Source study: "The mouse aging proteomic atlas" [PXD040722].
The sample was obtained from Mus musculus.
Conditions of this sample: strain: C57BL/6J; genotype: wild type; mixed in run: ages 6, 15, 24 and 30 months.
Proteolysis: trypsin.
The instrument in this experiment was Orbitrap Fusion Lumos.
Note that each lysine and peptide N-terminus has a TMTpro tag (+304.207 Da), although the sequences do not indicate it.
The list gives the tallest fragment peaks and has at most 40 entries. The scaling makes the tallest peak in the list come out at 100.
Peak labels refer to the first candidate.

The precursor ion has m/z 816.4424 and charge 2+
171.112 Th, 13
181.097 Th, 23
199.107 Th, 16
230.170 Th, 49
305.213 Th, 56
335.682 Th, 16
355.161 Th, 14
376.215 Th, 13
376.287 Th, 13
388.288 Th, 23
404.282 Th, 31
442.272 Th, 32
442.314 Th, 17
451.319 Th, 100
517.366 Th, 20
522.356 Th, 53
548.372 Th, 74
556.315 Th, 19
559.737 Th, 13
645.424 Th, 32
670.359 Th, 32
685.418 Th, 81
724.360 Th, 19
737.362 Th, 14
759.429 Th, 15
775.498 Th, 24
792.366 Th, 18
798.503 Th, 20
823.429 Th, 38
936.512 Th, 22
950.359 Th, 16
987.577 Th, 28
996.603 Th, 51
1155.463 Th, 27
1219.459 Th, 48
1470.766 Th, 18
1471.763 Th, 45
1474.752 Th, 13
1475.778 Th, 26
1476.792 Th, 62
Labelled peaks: [(451.319, "y(1)"), (792.366, "b(5)"), (305.213, "intact tag")]
ID: EGEGDFLEK
Confidence: 0.70
Observed mass: 1630.870 Da